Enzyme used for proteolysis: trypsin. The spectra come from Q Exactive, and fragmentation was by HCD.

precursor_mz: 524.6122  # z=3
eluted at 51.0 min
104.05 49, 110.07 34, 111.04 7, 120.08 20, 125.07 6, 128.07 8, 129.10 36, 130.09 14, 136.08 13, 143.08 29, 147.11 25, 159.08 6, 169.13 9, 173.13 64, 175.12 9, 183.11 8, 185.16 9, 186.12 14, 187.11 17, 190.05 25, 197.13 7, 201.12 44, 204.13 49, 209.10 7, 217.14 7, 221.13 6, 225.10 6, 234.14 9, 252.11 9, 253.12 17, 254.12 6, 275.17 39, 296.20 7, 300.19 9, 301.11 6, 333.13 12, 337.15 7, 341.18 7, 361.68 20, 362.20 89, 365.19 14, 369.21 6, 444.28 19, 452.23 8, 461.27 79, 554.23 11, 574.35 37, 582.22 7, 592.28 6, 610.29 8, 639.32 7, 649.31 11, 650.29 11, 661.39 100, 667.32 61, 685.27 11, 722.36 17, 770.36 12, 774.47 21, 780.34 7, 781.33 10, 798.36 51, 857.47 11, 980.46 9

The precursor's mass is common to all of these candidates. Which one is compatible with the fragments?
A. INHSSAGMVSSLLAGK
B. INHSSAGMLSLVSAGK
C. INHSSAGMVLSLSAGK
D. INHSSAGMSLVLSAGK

INHSSAGMLSLVSAGK, option B. Series b and y, matched ions: 9 for A, 13 for B, 10 for C and 11 for D.

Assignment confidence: almost certain
Ions assigned: {"104.05": "M immonium", "110.07": "H immonium", "129.10": "y1-H2O", "130.09": "y1-NH3", "147.11": "y1", "159.08": "internal-SA", "173.13": "internal-LS-CO", "183.11": "internal-LS-H2O", "186.12": "y2-H2O", "187.11": "y2-NH3", "201.12": "internal-LS", "204.13": "y2", "225.10": "internal-HS", "252.11": "internal-NH", "275.17": "y3", "300.19": "internal-SLV", "362.20": "y4", "365.19": "b3", "452.23": "b4", "461.27": "y5", "574.35": "y6", "592.28": "b6-H2O", "610.29": "b6", "639.32": "a7", "649.31": "b7-H2O", "650.29": "b7-NH3", "661.39": "y7", "667.32": "b7", "770.36": "a8", "774.47": "y8", "780.34": "b8-H2O", "781.33": "b8-NH3", "798.36": "b8", "980.46": "b10-H2O"}